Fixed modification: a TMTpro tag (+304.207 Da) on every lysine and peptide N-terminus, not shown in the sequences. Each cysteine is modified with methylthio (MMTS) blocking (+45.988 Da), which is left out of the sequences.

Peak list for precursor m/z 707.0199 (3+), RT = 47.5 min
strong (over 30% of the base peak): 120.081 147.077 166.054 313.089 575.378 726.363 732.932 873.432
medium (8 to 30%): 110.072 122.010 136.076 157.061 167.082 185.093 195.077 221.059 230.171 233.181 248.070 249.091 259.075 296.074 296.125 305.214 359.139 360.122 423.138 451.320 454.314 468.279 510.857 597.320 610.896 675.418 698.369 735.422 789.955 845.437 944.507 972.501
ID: GKLIEAEDNMNCQ, 0.99
Modifications: only the fixed ones; Molecular formula: C75[13C]14H149N19[15N]4O29S3; Mass error: -1.2 ppm; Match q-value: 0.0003; From protein: Small nuclear ribonucleoprotein Sm D3 (SNRPD3, P62318); Cleavage: one end was not made by the enzyme
What each peak is:
* 575.378 = b5 2+
* 147.077 = y1
* 732.932 = b8 2+
* 454.314 = b3 2+
* 510.857 = b4 2+
* 789.955 = b9 2+
* 305.214 = cleaved tag
* 610.896 = b6 2+
* 296.074 = y2
* 675.418 = b7 2+

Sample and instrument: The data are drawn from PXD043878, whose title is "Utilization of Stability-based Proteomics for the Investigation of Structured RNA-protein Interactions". Source species: Homo sapiens. Proteolysis: trypsin. Data were collected with HCD fragmentation on Orbitrap Exploris 480.